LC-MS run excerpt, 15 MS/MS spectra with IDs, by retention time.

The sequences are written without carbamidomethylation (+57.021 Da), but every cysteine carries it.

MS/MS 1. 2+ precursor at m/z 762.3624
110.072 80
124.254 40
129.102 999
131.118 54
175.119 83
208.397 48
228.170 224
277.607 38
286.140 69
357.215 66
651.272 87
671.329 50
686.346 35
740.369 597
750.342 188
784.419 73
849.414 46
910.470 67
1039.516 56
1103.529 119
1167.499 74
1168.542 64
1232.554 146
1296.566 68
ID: VKEGM(ox)NVVEAM(ox)ER
Confidence: 99%
Also possible: none found
Modified residues: oxidation on M5 and oxidation on M11
Monoisotopic mass: 1522.7120 Da
Peak identities: 175.119 -> y1+, 651.272 -> y5+, 750.342 -> y6+, 849.414 -> y7+, 1167.499 -> y10+, 1296.566 -> y11+, 228.170 -> b2+, 357.215 -> b3+, 686.346 -> y6-CH4SO+, 1232.554 -> y11-CH4SO+

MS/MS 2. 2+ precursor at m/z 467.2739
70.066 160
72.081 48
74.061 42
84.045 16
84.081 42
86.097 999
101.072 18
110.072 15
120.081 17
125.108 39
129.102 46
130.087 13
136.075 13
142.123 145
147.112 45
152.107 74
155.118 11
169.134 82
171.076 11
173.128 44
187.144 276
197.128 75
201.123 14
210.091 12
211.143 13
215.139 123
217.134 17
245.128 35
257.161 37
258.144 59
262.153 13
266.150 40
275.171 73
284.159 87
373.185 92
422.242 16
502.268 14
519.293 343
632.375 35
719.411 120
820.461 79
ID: LTSLPFQK
Confidence: 99%
Also possible: none found
Modified residues: none
Monoisotopic mass: 932.5331 Da
Peak identities: 147.112 -> y1+, 275.171 -> y2+, 422.242 -> y3+, 519.293 -> y4+, 632.375 -> y5+, 719.411 -> y6+, 820.461 -> y7+, 215.139 -> b2+, 129.102 -> y1-H2O+, 130.087 -> y1-NH3+, 257.161 -> y2-H2O+, 258.144 -> y2-NH3+, 502.268 -> y4-NH3+, 197.128 -> b2-H2O+, 284.159 -> b3-H2O+, 187.144 -> a2+, 173.128 -> int SL-CO, 201.123 -> int SL, 211.143 -> int LP, 217.134 -> int PF-CO, 245.128 -> int PF, 373.185 -> int PFQ, 70.066 -> immonium P, 74.061 -> immonium T, 84.045 -> immonium Q-NH3, 84.081 -> immonium K-NH3, 86.097 -> immonium L/I, 101.072 -> immonium Q, 120.081 -> immonium F

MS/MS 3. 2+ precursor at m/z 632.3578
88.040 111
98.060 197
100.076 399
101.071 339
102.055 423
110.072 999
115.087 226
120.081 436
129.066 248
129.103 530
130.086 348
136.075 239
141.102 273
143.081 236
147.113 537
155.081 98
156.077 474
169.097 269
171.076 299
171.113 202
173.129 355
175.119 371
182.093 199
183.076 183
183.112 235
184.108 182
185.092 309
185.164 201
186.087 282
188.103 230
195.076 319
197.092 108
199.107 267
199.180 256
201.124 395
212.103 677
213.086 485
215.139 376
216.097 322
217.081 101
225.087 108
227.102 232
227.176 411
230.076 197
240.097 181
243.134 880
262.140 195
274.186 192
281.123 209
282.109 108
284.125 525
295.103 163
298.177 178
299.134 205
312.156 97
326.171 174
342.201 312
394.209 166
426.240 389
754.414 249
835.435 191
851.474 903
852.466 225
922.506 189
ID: LEVAPPSPGQLR
Confidence: 90%
Also possible: none found
Modified residues: none
Monoisotopic mass: 1262.6983 Da
Peak identities: 175.119 -> y1+, 754.414 -> y7+, 851.474 -> y8+, 426.240 -> y8++, 922.506 -> y9+, 243.134 -> b2+, 342.201 -> b3+, 215.139 -> a2+, 101.071 -> immonium Q, 102.055 -> immonium E

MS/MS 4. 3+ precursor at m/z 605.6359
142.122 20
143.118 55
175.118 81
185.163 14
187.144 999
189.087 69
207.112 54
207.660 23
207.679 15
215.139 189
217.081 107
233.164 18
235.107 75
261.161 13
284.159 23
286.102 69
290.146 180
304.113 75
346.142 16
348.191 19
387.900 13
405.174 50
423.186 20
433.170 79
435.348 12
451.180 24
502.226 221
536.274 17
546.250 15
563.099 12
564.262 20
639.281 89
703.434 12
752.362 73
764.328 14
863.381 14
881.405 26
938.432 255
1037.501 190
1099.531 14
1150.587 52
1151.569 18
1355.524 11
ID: TLSESFIVGELHPDDR
Confidence: 99%
Also possible: none found
Modified residues: none
Monoisotopic mass: 1813.8846 Da
Peak identities: 175.118 -> y1+, 290.146 -> y2+, 405.174 -> y3+, 502.226 -> y4+, 639.281 -> y5+, 752.362 -> y6+, 881.405 -> y7+, 938.432 -> y8+, 1037.501 -> y9+, 1150.587 -> y10+, 215.139 -> b2+, 284.159 -> b3-H2O+, 187.144 -> a2+, 189.087 -> int SE-CO, 207.112 -> int SF-CO, 217.081 -> int SE, 233.164 -> int FI-CO, 235.107 -> int SF, 261.161 -> int FI, 286.102 -> int SES-H2O, 304.113 -> int SES, 348.191 -> int SFI, 451.180 -> int SESF

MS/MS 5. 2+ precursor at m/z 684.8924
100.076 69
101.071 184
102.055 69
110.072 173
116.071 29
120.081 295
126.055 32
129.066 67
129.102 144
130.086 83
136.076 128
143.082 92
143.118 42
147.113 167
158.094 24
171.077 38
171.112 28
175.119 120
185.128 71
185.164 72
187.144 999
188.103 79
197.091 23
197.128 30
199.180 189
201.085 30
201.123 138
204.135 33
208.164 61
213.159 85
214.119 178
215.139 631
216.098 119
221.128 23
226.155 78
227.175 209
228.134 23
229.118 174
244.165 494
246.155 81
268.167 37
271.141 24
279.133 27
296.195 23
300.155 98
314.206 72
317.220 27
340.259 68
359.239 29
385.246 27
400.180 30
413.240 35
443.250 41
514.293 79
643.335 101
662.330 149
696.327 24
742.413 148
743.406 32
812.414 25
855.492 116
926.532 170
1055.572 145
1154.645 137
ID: TIVEALVENGVPK
Confidence: 99%
Also possible: none found
Modified residues: none
Monoisotopic mass: 1367.7660 Da
Peak identities: 147.113 -> y1+, 244.165 -> y2+, 643.335 -> y6+, 742.413 -> y7+, 926.532 -> y9+, 1055.572 -> y10+, 1154.645 -> y11+, 215.139 -> b2+, 314.206 -> b3+, 443.250 -> b4+, 514.293 -> b5+, 855.492 -> b8+, 129.102 -> y1-H2O+, 130.086 -> y1-NH3+, 226.155 -> y2-H2O+, 197.128 -> b2-H2O+, 296.195 -> b3-H2O+, 187.144 -> a2+, 185.128 -> int AL, 185.164 -> int IV-CO, 201.085 -> int EA, 201.123 -> int VE-CO, 213.159 -> int IV, 229.118 -> int VE, 271.141 -> int NGV, 300.155 -> int VEA, 400.180 -> int VENG, 413.240 -> int IVEA, 102.055 -> immonium E

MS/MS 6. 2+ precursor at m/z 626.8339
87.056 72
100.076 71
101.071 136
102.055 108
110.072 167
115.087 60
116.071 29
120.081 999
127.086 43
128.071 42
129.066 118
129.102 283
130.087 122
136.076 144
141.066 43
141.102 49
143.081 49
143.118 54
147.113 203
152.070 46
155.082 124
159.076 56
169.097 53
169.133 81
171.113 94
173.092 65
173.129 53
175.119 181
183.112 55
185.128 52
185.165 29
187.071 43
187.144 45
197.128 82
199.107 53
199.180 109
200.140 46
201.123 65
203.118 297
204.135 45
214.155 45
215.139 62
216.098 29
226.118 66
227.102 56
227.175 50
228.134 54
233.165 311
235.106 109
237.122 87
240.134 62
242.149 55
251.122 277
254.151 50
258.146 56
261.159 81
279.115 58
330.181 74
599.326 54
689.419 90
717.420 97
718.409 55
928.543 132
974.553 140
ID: FMSAVASVLAEK
Confidence: 90%
Also possible: none found
Modified residues: none
Monoisotopic mass: 1251.6533 Da
Peak identities: 147.113 -> y1+, 717.420 -> y7+, 974.553 -> y10+, 279.115 -> b2+, 129.102 -> y1-H2O+, 130.087 -> y1-NH3+, 258.146 -> y2-H2O+, 251.122 -> a2+, 242.149 -> int AVA, 102.055 -> immonium E, 120.081 -> immonium F

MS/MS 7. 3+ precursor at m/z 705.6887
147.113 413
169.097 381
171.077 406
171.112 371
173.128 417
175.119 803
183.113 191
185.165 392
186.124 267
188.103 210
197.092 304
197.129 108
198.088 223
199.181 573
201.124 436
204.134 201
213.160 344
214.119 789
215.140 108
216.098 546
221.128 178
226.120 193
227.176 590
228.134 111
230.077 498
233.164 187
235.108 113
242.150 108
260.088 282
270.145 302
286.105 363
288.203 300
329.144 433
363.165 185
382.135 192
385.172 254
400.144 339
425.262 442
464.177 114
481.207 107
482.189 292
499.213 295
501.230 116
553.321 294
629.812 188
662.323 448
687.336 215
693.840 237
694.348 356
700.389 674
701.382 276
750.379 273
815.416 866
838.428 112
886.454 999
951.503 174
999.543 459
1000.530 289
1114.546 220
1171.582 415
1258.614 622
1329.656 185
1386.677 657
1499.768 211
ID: VNDSTVLGASGDLADFQHLR
Confidence: 99%
Also possible: none found
Modified residues: none
Monoisotopic mass: 2114.0392 Da
Peak identities: 175.119 -> y1+, 288.203 -> y2+, 425.262 -> y3+, 553.321 -> y4+, 700.389 -> y5+, 815.416 -> y6+, 886.454 -> y7+, 999.543 -> y8+, 1171.582 -> y10+, 1258.614 -> y11+, 629.812 -> y11++, 1329.656 -> y12+, 1386.677 -> y13+, 693.840 -> y13++, 1499.768 -> y14+, 750.379 -> y14++, 214.119 -> b2+, 329.144 -> b3+, 197.092 -> b2-NH3+, 499.213 -> b5-H2O+, 186.124 -> a2+, 171.112 -> int LG, 173.128 -> int TV-CO, 183.113 -> int TV-H2O, 185.165 -> int VL-CO, 198.088 -> int GAS-H2O, 201.124 -> int TV, 213.160 -> int VL, 216.098 -> int GAS, 230.077 -> int ND, 242.150 -> int LGA, 260.088 -> int SGD, 694.348 -> y13++ isotope

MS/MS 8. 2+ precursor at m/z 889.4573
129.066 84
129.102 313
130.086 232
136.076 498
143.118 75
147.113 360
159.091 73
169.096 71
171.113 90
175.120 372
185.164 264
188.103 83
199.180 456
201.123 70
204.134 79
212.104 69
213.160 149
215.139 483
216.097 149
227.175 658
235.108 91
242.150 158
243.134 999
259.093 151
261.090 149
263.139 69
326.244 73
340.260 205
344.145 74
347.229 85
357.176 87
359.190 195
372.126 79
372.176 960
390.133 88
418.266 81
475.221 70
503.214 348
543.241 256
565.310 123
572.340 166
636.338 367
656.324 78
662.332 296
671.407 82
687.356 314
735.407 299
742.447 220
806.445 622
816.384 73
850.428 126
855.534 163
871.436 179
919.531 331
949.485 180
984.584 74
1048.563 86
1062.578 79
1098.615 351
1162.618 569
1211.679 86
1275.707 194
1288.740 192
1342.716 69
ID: LEEMINELAVAM(ox)TAVK
Confidence: 99%
Also possible: none found
Modified residues: oxidation on M12
Monoisotopic mass: 1776.9002 Da
Peak identities: 147.113 -> y1+, 418.266 -> y4+, 565.310 -> y5+, 636.338 -> y6+, 735.407 -> y7+, 806.445 -> y8+, 919.531 -> y9+, 1048.563 -> y10+, 1162.618 -> y11+, 1275.707 -> y12+, 243.134 -> b2+, 372.176 -> b3+, 503.214 -> b4+, 129.102 -> y1-H2O+, 130.086 -> y1-NH3+, 572.340 -> y6-CH4SO+, 671.407 -> y7-CH4SO+, 742.447 -> y8-CH4SO+, 855.534 -> y9-CH4SO+, 1098.615 -> y11-CH4SO+, 215.139 -> a2+, 475.221 -> a4+, 143.118 -> int AV-CO, 171.113 -> int AV, 242.150 -> int AVA, 259.093 -> int EE, 261.090 -> int EM, 357.176 -> int INE, 390.133 -> int EEM

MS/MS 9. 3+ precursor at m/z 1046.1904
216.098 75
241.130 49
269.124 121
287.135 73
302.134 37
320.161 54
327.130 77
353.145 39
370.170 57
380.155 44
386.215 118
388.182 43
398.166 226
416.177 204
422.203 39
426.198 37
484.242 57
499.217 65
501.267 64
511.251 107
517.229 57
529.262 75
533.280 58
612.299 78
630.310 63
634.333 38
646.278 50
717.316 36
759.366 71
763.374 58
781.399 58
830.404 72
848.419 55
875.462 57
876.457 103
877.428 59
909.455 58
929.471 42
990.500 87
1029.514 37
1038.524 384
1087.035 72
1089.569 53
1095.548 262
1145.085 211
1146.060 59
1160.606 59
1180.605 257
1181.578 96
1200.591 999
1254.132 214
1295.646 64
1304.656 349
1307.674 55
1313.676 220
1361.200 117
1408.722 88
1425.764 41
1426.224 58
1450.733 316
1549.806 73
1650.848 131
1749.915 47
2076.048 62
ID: GGTAEITFAVNPNDVTVHLPGHQFTFPNR
Confidence: 99%
Also possible: none found
Modified residues: none
Monoisotopic mass: 3135.5526 Da
Peak identities: 386.215 -> y3+, 533.280 -> y4+, 634.333 -> y5+, 781.399 -> y6+, 909.455 -> y7+, 1200.591 -> y10+, 1313.676 -> y11+, 1450.733 -> y12+, 1549.806 -> y13+, 1650.848 -> y14+, 1749.915 -> y15+, 875.462 -> y15++, 2076.048 -> y18+, 1038.524 -> y18++, 1095.548 -> y19++, 1145.085 -> y20++, 1180.605 -> y21++, 1254.132 -> y22++, 1304.656 -> y23++, 1361.200 -> y24++, 216.098 -> b3+, 287.135 -> b4+, 416.177 -> b5+, 529.262 -> b6+, 630.310 -> b7+, 848.419 -> b9+, 1029.514 -> y18-H2O++, 1087.035 -> y19-NH3++, 269.124 -> b4-H2O+, 398.166 -> b5-H2O+, 511.251 -> b6-H2O+, 612.299 -> b7-H2O+, 759.366 -> b8-H2O+, 830.404 -> b9-H2O+, 929.471 -> b10-H2O+, 388.182 -> a5+, 501.267 -> a6+, 302.134 -> int TAE, 320.161 -> int TFA, 327.130 -> int PND, 426.198 -> int PNDV

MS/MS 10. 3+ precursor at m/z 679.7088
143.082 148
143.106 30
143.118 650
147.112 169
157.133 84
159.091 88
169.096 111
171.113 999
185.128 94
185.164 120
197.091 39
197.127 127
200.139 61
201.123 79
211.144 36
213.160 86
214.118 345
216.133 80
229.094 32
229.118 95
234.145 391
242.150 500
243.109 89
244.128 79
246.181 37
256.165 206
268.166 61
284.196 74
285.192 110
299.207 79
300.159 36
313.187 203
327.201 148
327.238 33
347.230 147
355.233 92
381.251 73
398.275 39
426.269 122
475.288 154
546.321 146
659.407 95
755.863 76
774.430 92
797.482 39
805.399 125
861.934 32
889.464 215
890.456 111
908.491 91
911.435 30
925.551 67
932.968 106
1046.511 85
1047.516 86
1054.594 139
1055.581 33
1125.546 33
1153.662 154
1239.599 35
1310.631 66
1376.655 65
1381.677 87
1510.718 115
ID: VNQWTAAIVEQSLTHLVK
Confidence: 90%
Also possible: none found
Modified residues: none
Monoisotopic mass: 2036.1055 Da
Peak identities: 147.112 -> y1+, 246.181 -> y2+, 797.482 -> y7+, 925.551 -> y8+, 1054.594 -> y9+, 1153.662 -> y10+, 214.118 -> b2+, 197.091 -> b2-NH3+, 1310.631 -> b12-NH3+, 159.091 -> immonium W

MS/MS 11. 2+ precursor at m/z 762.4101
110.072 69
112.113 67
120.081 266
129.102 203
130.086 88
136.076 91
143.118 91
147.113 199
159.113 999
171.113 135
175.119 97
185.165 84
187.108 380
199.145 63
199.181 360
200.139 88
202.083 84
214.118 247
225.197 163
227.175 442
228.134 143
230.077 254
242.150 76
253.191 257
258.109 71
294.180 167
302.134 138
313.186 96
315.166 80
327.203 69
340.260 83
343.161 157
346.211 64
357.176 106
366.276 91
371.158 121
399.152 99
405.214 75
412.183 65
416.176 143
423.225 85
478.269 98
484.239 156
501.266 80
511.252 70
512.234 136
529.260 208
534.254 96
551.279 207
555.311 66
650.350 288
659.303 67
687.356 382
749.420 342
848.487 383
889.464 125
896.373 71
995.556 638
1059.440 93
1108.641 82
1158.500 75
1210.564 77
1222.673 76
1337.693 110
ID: SVDNLFVVVQEFK
Confidence: 99%
Also possible: none found
Modified residues: none
Monoisotopic mass: 1522.8031 Da
Peak identities: 147.113 -> y1+, 294.180 -> y2+, 423.225 -> y3+, 551.279 -> y4+, 650.350 -> y5+, 749.420 -> y6+, 848.487 -> y7+, 995.556 -> y8+, 1108.641 -> y9+, 1222.673 -> y10+, 1337.693 -> y11+, 187.108 -> b2+, 302.134 -> b3+, 416.176 -> b4+, 529.260 -> b5+, 129.102 -> y1-H2O+, 130.086 -> y1-NH3+, 405.214 -> y3-H2O+, 534.254 -> y4-NH3+, 399.152 -> b4-NH3+, 511.252 -> b5-H2O+, 512.234 -> b5-NH3+, 659.303 -> b6-NH3+, 159.113 -> a2+, 501.266 -> a5+, 199.145 -> int VV, 200.139 -> int NL-CO, 202.083 -> int DN-CO, 228.134 -> int NL, 230.077 -> int DN, 258.109 -> int QE, 327.203 -> int VVQ, 343.161 -> int DNL, 346.211 -> int FVV, 357.176 -> int VQE, 120.081 -> immonium F

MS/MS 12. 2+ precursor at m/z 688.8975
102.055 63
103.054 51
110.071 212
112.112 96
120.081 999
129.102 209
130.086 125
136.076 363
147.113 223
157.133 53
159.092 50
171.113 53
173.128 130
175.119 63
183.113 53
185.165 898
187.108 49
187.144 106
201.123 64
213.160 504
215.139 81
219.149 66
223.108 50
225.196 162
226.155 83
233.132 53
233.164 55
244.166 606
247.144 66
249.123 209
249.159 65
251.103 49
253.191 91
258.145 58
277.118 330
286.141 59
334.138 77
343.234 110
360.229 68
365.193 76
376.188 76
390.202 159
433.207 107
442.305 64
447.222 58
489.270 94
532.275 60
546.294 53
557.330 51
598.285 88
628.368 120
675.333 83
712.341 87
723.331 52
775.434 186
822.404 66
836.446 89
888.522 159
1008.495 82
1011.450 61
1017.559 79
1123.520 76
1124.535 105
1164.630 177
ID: IVFELFADVVPK
Confidence: 99%
Also possible: none found
Modified residues: none
Monoisotopic mass: 1375.7751 Da
Peak identities: 147.113 -> y1+, 244.166 -> y2+, 343.234 -> y3+, 442.305 -> y4+, 557.330 -> y5+, 628.368 -> y6+, 775.434 -> y7+, 888.522 -> y8+, 1017.559 -> y9+, 1164.630 -> y10+, 213.160 -> b2+, 360.229 -> b3+, 489.270 -> b4+, 129.102 -> y1-H2O+, 130.086 -> y1-NH3+, 226.155 -> y2-H2O+, 185.165 -> a2+, 219.149 -> int VF-CO, 247.144 -> int VF, 249.123 -> int FE-CO, 277.118 -> int FE, 286.141 -> int ADV, 334.138 -> int FAD, 376.188 -> int VFE, 390.202 -> int FEL, 433.207 -> int FADV, 447.222 -> int LFAD, 102.055 -> immonium E, 120.081 -> immonium F

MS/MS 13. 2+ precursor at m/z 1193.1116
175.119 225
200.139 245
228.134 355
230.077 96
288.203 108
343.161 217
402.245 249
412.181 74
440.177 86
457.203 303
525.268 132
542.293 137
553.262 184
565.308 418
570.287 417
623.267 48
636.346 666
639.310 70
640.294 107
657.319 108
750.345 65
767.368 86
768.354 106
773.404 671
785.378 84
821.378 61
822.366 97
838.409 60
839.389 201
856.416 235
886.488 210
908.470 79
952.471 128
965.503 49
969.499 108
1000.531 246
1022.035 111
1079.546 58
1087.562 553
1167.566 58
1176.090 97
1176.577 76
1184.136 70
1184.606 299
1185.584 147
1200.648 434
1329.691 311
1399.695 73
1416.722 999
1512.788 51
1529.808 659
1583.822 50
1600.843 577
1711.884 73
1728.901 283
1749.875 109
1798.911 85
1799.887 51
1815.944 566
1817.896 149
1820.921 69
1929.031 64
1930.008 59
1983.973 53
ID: NLDNLSQALSELSNLHAYNLR
Confidence: 99%
Also possible: none found
Modified residues: none
Monoisotopic mass: 2384.2084 Da
Peak identities: 175.119 -> y1+, 288.203 -> y2+, 402.245 -> y3+, 565.308 -> y4+, 636.346 -> y5+, 773.404 -> y6+, 886.488 -> y7+, 1000.531 -> y8+, 1087.562 -> y9+, 1200.648 -> y10+, 1329.691 -> y11+, 1416.722 -> y12+, 1529.808 -> y13+, 1600.843 -> y14+, 1728.901 -> y15+, 1815.944 -> y16+, 908.470 -> y16++, 1929.031 -> y17+, 1022.035 -> y18++, 1079.546 -> y19++, 228.134 -> b2+, 343.161 -> b3+, 457.203 -> b4+, 570.287 -> b5+, 657.319 -> b6+, 785.378 -> b7+, 856.416 -> b8+, 969.499 -> b9+, 1185.584 -> b11+, 1749.875 -> b16+, 1820.921 -> b17+, 1983.973 -> b18+, 1399.695 -> y12-NH3+, 1512.788 -> y13-NH3+, 1583.822 -> y14-NH3+, 1711.884 -> y15-NH3+, 1798.911 -> y16-NH3+, 440.177 -> b4-NH3+, 553.262 -> b5-NH3+, 639.310 -> b6-H2O+, 640.294 -> b6-NH3+, 767.368 -> b7-H2O+, 768.354 -> b7-NH3+, 838.409 -> b8-H2O+, 839.389 -> b8-NH3+, 952.471 -> b9-NH3+, 1167.566 -> b11-H2O+, 200.139 -> a2+, 542.293 -> a5+, 1184.606 -> precursor-NH3++, 230.077 -> int DN

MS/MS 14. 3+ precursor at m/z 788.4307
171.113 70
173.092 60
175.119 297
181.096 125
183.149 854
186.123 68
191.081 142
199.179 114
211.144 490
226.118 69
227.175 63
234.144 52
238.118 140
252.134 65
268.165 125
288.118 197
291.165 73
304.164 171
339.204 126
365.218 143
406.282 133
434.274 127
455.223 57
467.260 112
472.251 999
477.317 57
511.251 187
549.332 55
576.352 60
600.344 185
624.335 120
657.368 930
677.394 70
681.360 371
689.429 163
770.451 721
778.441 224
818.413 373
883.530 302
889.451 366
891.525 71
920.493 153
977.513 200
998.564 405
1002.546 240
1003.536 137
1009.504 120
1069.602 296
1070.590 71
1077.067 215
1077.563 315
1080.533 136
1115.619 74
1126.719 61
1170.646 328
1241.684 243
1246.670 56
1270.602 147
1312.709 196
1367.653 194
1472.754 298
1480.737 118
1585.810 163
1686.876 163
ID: LPPGLAQTLCAATADILGKPAER
Confidence: 99%
Also possible: none found
Modified residues: only the fixed ones
Monoisotopic mass: 2362.2679 Da
Peak identities: 175.119 -> y1+, 304.164 -> y2+, 472.251 -> y4+, 600.344 -> y5+, 657.368 -> y6+, 770.451 -> y7+, 883.530 -> y8+, 998.564 -> y9+, 1069.602 -> y10+, 1170.646 -> y11+, 1241.684 -> y12+, 1312.709 -> y13+, 1472.754 -> y14+, 1585.810 -> y15+, 1686.876 -> y16+, 1077.067 -> y21++, 211.144 -> b2+, 365.218 -> b4+, 549.332 -> b6+, 677.394 -> b7+, 778.441 -> b8+, 891.525 -> b9+, 1480.737 -> b15+, 455.223 -> y4-NH3+, 183.149 -> a2+, 171.113 -> int GL, 173.092 -> int AT, 186.123 -> int GK, 199.179 -> int IL-CO, 227.175 -> int IL, 252.134 -> int PPG, 268.165 -> int PGL, 288.118 -> int TAD, 339.204 -> int PGLA, 467.260 -> int PGLAQ, 1077.563 -> y21++ isotope

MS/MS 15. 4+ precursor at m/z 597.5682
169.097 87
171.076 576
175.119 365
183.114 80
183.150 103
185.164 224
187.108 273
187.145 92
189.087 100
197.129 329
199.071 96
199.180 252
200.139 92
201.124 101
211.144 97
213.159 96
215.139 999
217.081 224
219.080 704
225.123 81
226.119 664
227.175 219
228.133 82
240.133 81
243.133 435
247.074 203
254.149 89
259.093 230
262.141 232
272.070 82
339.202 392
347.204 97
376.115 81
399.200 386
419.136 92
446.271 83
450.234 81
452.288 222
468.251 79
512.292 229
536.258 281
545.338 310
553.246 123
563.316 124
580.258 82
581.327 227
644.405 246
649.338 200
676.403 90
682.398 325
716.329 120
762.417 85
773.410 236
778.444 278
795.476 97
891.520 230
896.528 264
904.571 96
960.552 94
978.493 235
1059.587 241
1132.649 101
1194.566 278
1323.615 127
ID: ELPQLLASVIESESEILHHDK
Confidence: 99%
Also possible: none found
Modified residues: none
Monoisotopic mass: 2386.2380 Da
Peak identities: 262.141 -> y2+, 399.200 -> y3+, 536.258 -> y4+, 649.338 -> y5+, 762.417 -> y6+, 978.493 -> y8+, 1194.566 -> y10+, 1323.615 -> y11+, 243.133 -> b2+, 468.251 -> b4+, 581.327 -> b5+, 225.123 -> b2-H2O+, 450.234 -> b4-H2O+, 563.316 -> b5-H2O+, 676.403 -> b6-H2O+, 215.139 -> a2+, 339.202 -> int LPQ, 452.288 -> int LPQL

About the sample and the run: Sampled organism(s): Taeniopygia guttata. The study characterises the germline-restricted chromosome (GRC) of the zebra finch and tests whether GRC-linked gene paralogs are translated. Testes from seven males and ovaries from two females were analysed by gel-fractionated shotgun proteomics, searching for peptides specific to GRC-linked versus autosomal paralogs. Sample details: run type: fraction series; extract: RIPA buffer protein extract, SDS-PAGE in-gel tryptic digest. Digestion: trypsin. Instrument and fragmentation method: Q Exactive, HCD.